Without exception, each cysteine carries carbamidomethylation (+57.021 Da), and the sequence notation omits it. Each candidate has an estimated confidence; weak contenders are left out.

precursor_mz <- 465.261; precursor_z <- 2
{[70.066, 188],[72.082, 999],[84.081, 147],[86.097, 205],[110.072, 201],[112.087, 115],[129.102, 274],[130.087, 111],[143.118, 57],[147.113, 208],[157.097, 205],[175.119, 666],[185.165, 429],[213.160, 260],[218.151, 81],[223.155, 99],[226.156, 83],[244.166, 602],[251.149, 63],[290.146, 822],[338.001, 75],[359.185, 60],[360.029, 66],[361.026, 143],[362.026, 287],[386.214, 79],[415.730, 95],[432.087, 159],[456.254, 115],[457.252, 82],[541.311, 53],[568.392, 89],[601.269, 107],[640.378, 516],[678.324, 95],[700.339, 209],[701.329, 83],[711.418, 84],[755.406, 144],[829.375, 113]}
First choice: VLVGRDDR - very likely
Mods: none | Theoretical neutral mass: 928.5090 Da | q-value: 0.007 | Protein match: AB hydrolase-1 domain-containing protein (FRAAL6818, Q0RAU9) | Position in protein: 204-211 | Measured neutral mass: 928.507 Da | Order taken from the database: V3-D6
Assigned peaks:
72.082 → imm V
86.097 → imm L/I
112.087 → imm R-17
129.102 → VG-28 internal
157.097 → VG internal
175.119 → y1
185.165 → a2
213.160 → b2
290.146 → y2
359.185 → y6^2
415.730 → y7^2
456.254 → precursor-18^2
601.269 → y5-17
640.378 → b6
700.339 → y6-17
755.406 → b7

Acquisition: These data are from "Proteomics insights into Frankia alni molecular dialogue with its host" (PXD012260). The biological source of the sample is Frankia alni ACN14a. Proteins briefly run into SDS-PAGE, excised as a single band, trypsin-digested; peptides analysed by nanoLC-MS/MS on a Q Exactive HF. Experimental condition: strain: ACN14a. The protease here was trypsin.